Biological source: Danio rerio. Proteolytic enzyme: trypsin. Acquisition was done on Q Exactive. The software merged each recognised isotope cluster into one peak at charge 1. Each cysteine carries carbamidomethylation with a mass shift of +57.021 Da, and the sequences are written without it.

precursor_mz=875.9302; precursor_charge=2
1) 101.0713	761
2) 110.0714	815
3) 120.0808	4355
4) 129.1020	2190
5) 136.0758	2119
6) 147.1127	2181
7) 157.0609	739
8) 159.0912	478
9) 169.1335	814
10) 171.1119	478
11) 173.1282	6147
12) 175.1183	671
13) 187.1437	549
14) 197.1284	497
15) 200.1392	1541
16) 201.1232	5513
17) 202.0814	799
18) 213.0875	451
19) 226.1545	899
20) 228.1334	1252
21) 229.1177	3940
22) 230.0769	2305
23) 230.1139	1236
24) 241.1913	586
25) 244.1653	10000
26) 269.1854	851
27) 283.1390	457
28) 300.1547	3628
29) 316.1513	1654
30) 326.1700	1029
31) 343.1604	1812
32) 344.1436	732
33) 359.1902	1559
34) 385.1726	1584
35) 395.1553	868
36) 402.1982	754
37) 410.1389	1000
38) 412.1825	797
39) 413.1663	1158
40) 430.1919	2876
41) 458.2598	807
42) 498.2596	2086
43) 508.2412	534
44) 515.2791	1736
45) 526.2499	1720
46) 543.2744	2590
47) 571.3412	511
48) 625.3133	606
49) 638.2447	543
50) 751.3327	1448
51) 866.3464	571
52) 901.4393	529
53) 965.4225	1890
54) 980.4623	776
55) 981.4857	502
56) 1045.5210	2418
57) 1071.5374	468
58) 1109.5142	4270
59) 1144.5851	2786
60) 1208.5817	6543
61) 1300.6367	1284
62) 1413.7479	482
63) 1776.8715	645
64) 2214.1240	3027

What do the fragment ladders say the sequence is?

The precursor appears at m/z 875.9302 with charge 2+; its neutral mass is 1749.846 Da.

The y-ion series, read from the C-terminus, with a start of 19.018 (water plus a proton):
y1 147.1127: +128.0949 = K
y2 244.1653: +97.0526 = P
y3 359.1902: +115.0249 = D
y4 458.2598: +99.0696 = V
y5 571.3412: +113.0814 = L/I
y(n) 980.4623: +409.1211 = a gap (residues unknown)
y(n) 1109.5142: +129.0519 = E
y(n) 1208.5817: +99.0675 = V
Last y ion to MH+: 542.27 = a gap (residues unknown)

Starting from a proton (1.007), the b series reads from the N-terminus:
b2 201.1232: +200.1159 = a gap that may be L/I + S, or T + V (this step gives no order)
b3 316.1513: +115.0281 = D
b4 430.1919: +114.0406 = N
b5 543.2744: +113.0825 = L/I

Partial sequence: (200.1159 Da)DNLVE(409.1211 Da)LVDPK. Leu and Ile weigh the same, so both are written L.

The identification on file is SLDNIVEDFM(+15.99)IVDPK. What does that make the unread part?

200.1159 Da is SL, whose residues add up to 200.116.
409.1211 Da is DFM(+15.99), whose residues add up to 409.131.
The whole peptide comes to 1749.850 Da, against 1749.846 measured.

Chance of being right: 0.99
Peaks accounted for: 120.08 (immonium F) | 129.10 (y(1)-H2O) | 147.11 (y(1)) | 173.13 (a(2)) | 200.14 (internal NI-CO) | 201.12 (b(2)) | 202.08 (internal DN-CO) | 213.09 (internal DP) | 226.15 (y(2)-H2O) | 228.13 (internal NI) | 229.12 (internal LD) | 230.08 (internal DN) | 244.17 (y(2)) | 316.15 (b(3)) | 343.16 (internal LDN) | 344.14 (internal VED) | 359.19 (y(3)) | 402.20 (a(4)) | 410.14 (internal DFM(+15.99)) | 412.18 (b(4)-H2O) | 413.17 (b(4)-NH3) | 430.19 (b(4)) | 458.26 (y(4)) | 515.28 (a(5)) | 526.25 (b(5)-NH3) | 543.27 (b(5)) | 571.34 (y(5)) | 625.31 (b(6)-NH3) | 980.46 (y(8)) | 1045.52 (y(9)-CH4SO) | 1109.51 (y(9)) | 1144.59 (y(10)-CH4SO) | 1208.58 (y(10))